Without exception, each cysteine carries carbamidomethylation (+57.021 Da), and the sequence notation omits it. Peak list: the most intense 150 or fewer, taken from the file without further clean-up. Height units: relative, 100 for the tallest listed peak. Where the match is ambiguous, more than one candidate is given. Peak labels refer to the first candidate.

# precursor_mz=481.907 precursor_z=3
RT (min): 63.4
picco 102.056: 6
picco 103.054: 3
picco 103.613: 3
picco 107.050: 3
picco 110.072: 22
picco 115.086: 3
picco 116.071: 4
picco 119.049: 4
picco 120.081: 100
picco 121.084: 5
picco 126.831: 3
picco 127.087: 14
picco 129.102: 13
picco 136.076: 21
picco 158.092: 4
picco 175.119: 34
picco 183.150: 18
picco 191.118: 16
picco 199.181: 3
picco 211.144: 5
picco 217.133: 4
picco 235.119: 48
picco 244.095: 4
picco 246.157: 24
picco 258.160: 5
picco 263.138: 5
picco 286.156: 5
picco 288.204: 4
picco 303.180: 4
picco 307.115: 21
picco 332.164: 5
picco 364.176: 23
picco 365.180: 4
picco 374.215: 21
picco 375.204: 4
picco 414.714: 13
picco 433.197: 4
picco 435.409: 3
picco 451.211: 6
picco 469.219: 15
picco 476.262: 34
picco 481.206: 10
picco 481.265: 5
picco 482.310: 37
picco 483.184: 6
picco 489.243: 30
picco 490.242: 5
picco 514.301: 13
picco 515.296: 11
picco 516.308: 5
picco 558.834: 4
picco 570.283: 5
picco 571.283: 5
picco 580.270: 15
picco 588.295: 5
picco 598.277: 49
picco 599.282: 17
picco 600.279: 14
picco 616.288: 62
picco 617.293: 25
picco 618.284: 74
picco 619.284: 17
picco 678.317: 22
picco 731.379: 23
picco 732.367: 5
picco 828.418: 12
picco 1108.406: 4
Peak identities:
* 175.119 = y1 +R
* 246.157 = y2 +A
* 374.215 = y3 +Q
* 489.243 = y4 +N[Deamidated]
* 618.284 = y5 +E
* 828.418 = y7 +PL
* 414.714 = y7++
* 235.119 = b2 +HP
* 469.219 = b4 +FS
* 616.288 = b5 +F
* 158.092 = y1-NH3
* 364.176 = b3-H2O
* 451.211 = b4-H2O
* 598.277 = b5-H2O
* 588.295 = a5
* 183.150 = internal PL-CO
* 211.144 = internal PL
* 244.095 = internal N[Deamidated]Q
* 102.056 = imm. E
* 110.072 = imm. H
* 120.081 = imm. F
* 121.084 = imm. F isotope
* 365.180 = b3-H2O isotope
* 490.242 = y4 isotope
* 599.282 = b5-H2O isotope
* 617.293 = b5 isotope
* 619.284 = y5 isotope
Candidates, best first:
#1 HPFSFPLEN[Deamidated]QAR (0.80)
#2 HPFSFPLENQ[Deamidated]AR (0.15)

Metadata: This one is from Homo sapiens. Digestion enzyme: trypsin. MS2 fragmentation method: HCD.